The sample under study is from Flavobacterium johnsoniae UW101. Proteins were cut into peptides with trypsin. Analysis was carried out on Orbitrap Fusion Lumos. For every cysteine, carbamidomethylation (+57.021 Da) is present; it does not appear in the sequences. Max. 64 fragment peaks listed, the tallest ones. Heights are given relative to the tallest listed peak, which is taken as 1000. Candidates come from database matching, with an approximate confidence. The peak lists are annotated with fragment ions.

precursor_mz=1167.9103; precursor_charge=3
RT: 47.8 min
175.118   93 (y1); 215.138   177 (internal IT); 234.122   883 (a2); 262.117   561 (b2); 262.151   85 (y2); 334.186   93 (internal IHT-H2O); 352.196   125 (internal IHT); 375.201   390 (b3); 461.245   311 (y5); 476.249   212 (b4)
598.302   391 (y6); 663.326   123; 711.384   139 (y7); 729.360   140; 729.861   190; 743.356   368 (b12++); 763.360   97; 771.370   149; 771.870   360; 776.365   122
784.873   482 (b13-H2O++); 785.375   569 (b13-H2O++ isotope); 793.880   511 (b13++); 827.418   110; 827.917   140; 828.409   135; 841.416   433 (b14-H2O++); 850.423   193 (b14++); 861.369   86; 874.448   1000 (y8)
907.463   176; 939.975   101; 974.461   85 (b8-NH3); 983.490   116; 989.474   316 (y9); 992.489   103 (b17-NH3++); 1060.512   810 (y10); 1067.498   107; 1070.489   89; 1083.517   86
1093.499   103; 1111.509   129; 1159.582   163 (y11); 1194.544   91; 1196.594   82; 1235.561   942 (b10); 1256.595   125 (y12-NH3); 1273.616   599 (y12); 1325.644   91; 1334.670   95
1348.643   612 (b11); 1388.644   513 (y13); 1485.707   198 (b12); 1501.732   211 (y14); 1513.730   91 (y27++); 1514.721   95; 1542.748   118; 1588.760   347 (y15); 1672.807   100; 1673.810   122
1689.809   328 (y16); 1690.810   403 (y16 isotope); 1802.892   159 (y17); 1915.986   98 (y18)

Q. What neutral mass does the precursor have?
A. 3500.709 Da, i.e. (m/z − 1.00728) × 3.

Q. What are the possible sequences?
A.
#1 NFITPFDREDIHTLITSIDNVADYLHGAASR (prob. 0.99)

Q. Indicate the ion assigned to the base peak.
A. m/z 874.448 is assigned as y8, that is, the last 8 residues (YLHGAASR), charge 1+.

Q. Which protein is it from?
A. Phosphate transport regulator (Fjoh_2577, A5FGR1), residues 74 to 104.

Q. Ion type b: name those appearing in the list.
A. b2, b3, b4, b10, b11, b12, b13 and b14.